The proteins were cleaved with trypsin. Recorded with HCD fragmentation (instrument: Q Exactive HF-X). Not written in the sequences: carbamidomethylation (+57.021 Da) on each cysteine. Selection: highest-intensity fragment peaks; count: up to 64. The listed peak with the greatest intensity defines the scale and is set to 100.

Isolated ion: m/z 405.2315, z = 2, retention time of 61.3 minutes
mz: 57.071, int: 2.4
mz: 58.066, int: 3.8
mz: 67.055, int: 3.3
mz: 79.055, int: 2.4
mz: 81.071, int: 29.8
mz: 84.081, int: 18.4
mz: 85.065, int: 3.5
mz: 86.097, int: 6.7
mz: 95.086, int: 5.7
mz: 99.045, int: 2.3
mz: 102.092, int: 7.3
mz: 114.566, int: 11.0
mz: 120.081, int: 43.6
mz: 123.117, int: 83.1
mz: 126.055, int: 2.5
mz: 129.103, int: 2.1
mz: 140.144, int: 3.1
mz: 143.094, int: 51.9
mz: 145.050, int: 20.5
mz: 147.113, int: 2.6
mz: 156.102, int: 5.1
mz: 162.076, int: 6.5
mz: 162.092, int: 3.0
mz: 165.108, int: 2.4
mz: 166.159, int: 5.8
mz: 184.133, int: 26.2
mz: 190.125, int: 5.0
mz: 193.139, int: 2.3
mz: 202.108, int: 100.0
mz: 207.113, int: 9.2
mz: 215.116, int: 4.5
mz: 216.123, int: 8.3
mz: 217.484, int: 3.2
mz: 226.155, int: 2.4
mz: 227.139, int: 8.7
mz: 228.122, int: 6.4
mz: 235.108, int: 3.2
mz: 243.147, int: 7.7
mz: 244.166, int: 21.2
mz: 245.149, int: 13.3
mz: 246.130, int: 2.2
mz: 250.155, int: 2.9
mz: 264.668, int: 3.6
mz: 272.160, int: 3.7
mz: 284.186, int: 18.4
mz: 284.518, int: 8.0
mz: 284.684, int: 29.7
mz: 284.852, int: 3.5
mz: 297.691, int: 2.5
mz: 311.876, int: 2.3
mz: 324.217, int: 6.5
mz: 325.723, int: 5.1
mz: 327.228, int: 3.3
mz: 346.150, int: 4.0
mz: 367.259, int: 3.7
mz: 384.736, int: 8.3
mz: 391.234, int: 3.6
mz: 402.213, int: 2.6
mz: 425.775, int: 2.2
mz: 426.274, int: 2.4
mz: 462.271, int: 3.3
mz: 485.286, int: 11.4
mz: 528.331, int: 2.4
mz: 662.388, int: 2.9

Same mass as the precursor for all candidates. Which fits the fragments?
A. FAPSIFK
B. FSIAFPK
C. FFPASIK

B, FSIAFPK.

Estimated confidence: 99%
Ion assignments: y1 (147.113) | y2 (244.166) | y3 (391.234) | y4 (462.271) | y6 (662.388) | b2 (235.108) | y1-H2O (129.103) | y2-H2O (226.155) | y2-NH3 (227.139) | a2 (207.113) | immonium K-NH3 (84.081) | immonium L/I (86.097) | immonium F (120.081)